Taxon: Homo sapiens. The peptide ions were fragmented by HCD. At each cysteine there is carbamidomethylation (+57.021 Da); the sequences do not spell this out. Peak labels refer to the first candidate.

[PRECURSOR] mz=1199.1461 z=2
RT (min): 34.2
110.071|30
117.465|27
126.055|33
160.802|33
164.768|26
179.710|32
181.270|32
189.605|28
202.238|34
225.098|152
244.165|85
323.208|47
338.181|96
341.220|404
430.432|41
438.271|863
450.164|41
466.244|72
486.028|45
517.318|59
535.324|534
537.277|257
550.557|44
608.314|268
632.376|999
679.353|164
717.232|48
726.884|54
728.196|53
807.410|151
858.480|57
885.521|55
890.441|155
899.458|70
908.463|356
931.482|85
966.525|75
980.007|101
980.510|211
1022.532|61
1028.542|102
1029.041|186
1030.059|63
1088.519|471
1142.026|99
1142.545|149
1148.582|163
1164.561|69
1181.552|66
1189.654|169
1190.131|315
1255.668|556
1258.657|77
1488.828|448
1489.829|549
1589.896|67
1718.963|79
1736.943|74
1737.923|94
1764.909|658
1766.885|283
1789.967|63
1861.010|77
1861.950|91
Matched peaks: 244.165 (y2), 341.220 (y3), 438.271 (y4), 535.324 (y5), 632.376 (y6), 1488.828 (y15), 1589.896 (y16), 1030.059 (y21^2), 225.098 (b2), 338.181 (b3), 466.244 (b4), 537.277 (b5), 608.314 (b6), 679.353 (b7), 807.410 (b8), 908.463 (b9), 1258.657 (b12), 1764.909 (b18), 1861.950 (b19), 931.482 (b19^2), 980.007 (b20^2), 1028.542 (b21^2), 323.208 (y3-H2O), 890.441 (b9-H2O), 1189.654 (prec-H2O^2), 1190.131 (prec-NH3^2), 110.071 (Imm-H), 980.510 (b20^2 M+1), 1029.041 (b21^2 M+1), 1489.829 (y15 M+1)
Peptide candidates: {"SHLQAAAQTPPRPGPPSAPPPPPK selected as M+1": "90%"}
PTMs: none
Molecular formula: C108H170N32O30
Monoisotopic mass: 2395.2761 Da
Backbone bonds with an ion: 14 of 23
Residues the ladder does not order: S1-H2, P10-R12, P13-A18, P23-K24